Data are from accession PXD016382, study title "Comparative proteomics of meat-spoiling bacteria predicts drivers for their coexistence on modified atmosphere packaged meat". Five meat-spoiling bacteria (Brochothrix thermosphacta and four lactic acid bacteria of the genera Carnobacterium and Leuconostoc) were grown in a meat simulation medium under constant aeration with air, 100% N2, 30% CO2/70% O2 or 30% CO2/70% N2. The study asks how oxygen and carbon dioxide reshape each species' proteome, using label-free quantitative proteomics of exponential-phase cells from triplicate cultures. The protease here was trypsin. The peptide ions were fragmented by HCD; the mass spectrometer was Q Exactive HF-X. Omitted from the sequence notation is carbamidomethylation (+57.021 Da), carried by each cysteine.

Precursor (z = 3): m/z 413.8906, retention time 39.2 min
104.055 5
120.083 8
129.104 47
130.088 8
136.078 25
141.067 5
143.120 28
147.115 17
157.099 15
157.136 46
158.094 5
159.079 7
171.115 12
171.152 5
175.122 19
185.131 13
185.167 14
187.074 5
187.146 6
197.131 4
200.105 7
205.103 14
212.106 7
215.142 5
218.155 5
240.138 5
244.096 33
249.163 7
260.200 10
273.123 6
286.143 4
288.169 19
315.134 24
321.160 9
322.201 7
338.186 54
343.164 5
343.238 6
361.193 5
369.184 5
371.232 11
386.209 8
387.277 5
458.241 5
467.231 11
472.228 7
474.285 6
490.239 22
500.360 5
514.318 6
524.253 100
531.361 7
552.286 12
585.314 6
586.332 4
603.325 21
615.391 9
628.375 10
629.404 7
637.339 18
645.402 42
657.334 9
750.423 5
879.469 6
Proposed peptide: TMKEILGEYR (almost certain)
Mods: none
Chemical formula: C54H90N14O17S
Mass error: +13.7 ppm
Share of listed intensity explained: 39%
Backbone bonds with an ion: 7 of 9
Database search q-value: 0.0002
Assignments:
  175.122 y_1
  338.186 y_2
  467.231 y_3
  524.253 y_4
  637.339 y_5
  750.423 y_6
  879.469 y_7
  361.193 b_3
  490.239 b_4
  603.325 b_5
  158.094 y_1-NH3
  321.160 y_2-NH3
  472.228 b_4-H2O
  585.314 b_5-H2O
  205.103 a_2
  371.232 int KEI
  104.055 imm(M)
  136.078 imm(Y)